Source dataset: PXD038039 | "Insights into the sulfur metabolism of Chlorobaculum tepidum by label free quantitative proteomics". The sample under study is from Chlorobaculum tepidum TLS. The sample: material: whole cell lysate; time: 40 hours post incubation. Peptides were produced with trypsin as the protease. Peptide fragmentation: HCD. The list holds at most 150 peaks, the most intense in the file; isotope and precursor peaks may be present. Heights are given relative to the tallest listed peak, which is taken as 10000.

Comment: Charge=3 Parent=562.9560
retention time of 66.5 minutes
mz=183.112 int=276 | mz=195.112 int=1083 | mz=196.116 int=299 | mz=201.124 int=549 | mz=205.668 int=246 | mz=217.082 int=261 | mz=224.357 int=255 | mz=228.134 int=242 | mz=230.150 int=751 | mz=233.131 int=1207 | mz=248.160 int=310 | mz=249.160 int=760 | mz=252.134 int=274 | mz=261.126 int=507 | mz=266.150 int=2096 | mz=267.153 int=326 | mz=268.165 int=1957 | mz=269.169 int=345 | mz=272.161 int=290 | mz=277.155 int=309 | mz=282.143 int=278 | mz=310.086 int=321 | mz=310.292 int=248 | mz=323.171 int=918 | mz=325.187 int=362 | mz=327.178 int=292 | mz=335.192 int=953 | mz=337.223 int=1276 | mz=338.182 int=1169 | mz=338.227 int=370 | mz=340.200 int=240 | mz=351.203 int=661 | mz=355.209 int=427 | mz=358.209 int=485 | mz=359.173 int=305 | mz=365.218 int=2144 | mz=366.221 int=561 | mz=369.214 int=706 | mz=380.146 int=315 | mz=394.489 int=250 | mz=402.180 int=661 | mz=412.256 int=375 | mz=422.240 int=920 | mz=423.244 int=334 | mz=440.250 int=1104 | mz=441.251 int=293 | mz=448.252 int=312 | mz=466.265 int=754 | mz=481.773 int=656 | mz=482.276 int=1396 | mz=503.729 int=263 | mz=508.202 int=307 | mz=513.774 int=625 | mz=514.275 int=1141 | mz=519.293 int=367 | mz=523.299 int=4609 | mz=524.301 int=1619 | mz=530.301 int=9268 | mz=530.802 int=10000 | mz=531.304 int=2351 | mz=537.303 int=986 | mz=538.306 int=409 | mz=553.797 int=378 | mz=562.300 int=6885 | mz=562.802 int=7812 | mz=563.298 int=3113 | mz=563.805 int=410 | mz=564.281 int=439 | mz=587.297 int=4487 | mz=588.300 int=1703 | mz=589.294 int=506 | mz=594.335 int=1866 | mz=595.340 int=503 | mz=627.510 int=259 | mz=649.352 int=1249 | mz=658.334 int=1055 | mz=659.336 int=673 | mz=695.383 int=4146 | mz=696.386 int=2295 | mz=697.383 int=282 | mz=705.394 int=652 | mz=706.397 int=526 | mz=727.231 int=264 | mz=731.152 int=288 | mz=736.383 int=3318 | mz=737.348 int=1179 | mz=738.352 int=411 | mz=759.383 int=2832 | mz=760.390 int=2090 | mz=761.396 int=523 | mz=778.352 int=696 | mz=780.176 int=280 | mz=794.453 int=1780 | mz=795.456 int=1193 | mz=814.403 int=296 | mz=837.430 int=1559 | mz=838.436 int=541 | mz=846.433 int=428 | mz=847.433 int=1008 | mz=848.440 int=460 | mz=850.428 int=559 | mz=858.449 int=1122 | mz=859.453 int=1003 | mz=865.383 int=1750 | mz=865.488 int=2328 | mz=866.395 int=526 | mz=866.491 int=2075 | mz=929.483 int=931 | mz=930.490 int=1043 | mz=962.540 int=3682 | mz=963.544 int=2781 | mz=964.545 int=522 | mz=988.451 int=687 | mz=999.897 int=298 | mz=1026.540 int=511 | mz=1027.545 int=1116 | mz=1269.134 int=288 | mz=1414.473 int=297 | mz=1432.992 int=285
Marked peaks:
248.160 → y2 +TK
335.192 → y3 +S
649.352 → y6 +SNL
736.383 → y7 +S
837.430 → y8 +T
230.150 → b2 +TK
358.209 → b3 +Q
737.348 → b6 +TYD
850.428 → b7 +L
340.200 → b3-H2O
738.352 → b6 isotope
838.436 → y8 isotope
Putative peptide: TKQTYDLTSSNLSTK, probability 0.90
Monoisotopic mass: 1685.8472 Da
Explained intensity: 8%
Backbone bonds with an ion: 8 of 14
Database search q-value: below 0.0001
Source protein: Outer membrane protein assembly factor BamA (CT0266, Q8KFQ6)
Organism: Chlorobaculum tepidum
Measured neutral mass: 1685.846 Da